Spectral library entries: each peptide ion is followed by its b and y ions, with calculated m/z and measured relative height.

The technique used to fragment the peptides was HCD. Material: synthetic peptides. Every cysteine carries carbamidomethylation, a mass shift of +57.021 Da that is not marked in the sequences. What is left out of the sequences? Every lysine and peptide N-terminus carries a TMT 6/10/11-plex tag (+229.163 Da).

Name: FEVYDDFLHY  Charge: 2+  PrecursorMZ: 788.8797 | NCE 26
```
319.14: 500 "y2"
377.24: 20 "b1"
432.22: 60 "y3"
506.28: 40 "b2"
579.29: 70 "y4"
605.35: 60 "b3"
694.32: 60 "y5"
768.41: 40 "b4"
883.44: 160 "b5"
972.41: 10 "y7"
998.47: 410 "b6"
1145.54: 450 "b7"
1258.62: 1000 "b8"
```

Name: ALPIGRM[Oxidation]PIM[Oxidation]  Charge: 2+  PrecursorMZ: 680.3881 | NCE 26
```
166.05: 230 "y1"
301.21: 330 "b1"
376.19: 80 "y3"
414.29: 1000 "b2"
419.28: 60 "b6^2+"
492.80: 110 "b7^2+"
597.87: 380 "b9^2+"
624.43: 90 "b4"
736.35: 70 "y6"
837.55: 110 "b6"
946.48: 780 "y8"
1059.57: 160 "y9"
```

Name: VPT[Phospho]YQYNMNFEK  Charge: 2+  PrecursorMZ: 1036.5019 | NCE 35
```
329.24: 1000 "b1"
376.28: 310 "y1"
426.29: 30 "b2"
505.32: 160 "y2"
652.39: 130 "y3"
766.43: 170 "y4"
897.47: 90 "y5"
1011.51: 140 "y6"
1174.58: 150 "y7"
1302.64: 60 "y8"
1465.70: 100 "y9"
```

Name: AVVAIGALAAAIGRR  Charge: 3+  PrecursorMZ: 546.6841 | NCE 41
```
175.12: 650 "y1"
194.62: 10 "y3^2+"
251.17: 60 "y4^2+"
286.68: 80 "y5^2+"
301.21: 230 "b1"
322.20: 120 "y6^2+"
331.22: 30 "y2"
357.72: 170 "y7^2+"
388.24: 110 "y3"
400.28: 310 "b2"
414.26: 140 "y8^2+"
449.78: 50 "y9^2+"
478.29: 90 "y10^2+"
499.34: 460 "b3"
501.33: 90 "y4"
534.84: 50 "y11^2+"
570.38: 1000 "b4"
572.36: 140 "y5"
619.89: 70 "y13^2+"
643.40: 150 "y6"
669.42: 70 "y14^2+"
683.47: 130 "b5"
714.44: 150 "y7"
732.47: 60 "b14^2+"
740.49: 450 "b6"
811.52: 380 "b7"
827.52: 40 "y8"
898.56: 10 "y9"
924.61: 30 "b8"
955.58: 60 "y10"
995.65: 10 "b9"
1068.66: 10 "y11"
1139.70: 20 "y12"
```